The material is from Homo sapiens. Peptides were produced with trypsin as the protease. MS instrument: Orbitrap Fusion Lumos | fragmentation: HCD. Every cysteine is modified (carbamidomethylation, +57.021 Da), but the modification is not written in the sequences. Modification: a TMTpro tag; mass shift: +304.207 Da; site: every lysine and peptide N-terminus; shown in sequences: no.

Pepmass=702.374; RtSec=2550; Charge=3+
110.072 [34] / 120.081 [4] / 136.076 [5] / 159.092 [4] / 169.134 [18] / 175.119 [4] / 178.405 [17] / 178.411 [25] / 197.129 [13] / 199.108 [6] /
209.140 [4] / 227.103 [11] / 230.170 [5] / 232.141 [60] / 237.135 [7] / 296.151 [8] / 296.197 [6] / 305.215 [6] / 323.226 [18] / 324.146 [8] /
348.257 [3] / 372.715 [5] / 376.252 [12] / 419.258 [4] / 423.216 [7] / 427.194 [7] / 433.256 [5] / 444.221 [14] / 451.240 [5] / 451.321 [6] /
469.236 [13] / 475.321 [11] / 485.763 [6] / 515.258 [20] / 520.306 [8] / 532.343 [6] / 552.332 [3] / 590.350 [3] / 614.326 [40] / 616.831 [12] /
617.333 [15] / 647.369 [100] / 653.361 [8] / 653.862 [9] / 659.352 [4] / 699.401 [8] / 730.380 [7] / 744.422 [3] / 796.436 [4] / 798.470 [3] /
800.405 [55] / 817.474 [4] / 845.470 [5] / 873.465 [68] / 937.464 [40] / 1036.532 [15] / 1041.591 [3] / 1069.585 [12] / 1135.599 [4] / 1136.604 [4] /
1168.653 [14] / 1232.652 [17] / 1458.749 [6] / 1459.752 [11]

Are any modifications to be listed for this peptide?
No modifications to list.

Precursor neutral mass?
2104.100 Da, calculated as (m/z − 1.00728) × 3.

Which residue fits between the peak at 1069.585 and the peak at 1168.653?
Observed difference: 99.068. Matching residue: valine (V). Residue mass: 99.068.

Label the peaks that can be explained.
H immonium 110.072
W immonium 159.092
internal PV-CO 169.134
y1 175.119
internal PV 197.129
internal PE-CO 199.108
internal VH-CO 209.140
internal PE 227.103
y2 232.141
internal VH 237.135
internal HW-CO 296.151
internal PVV 296.197
tag ion 305.215
internal HW 324.146
a1 348.257
b1 376.252
internal VHW 423.216
y4-NH3 427.194
internal PVVH 433.256
y4 444.221
y8^2 469.236
b2 475.321
y5 515.258
b3 532.343
y6 614.326
y11^2 616.831
y11^2+i 617.333
b4 647.369
b10^2 653.361
b10^2+i 653.862
internal PEPVVH 659.352
b5 744.422
y7 800.405
a6 845.470
b6 873.465
y8 937.464
y9 1036.532
a8 1041.591
b8 1069.585
y10 1135.599
y10+i 1136.604
b9 1168.653
y11 1232.652
y13 1458.749
y13+i 1459.752

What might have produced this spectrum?
AVGDPEPVVHWVAPDGR, confident

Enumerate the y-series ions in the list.
y1, y2, y4, y5, y6, y7, y8, y9, y10, y11 and y13.

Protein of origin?
Leucine-rich repeat and fibronectin type III domain-containing protein 1 (LRFN1, Q9P244), residues 323 to 339.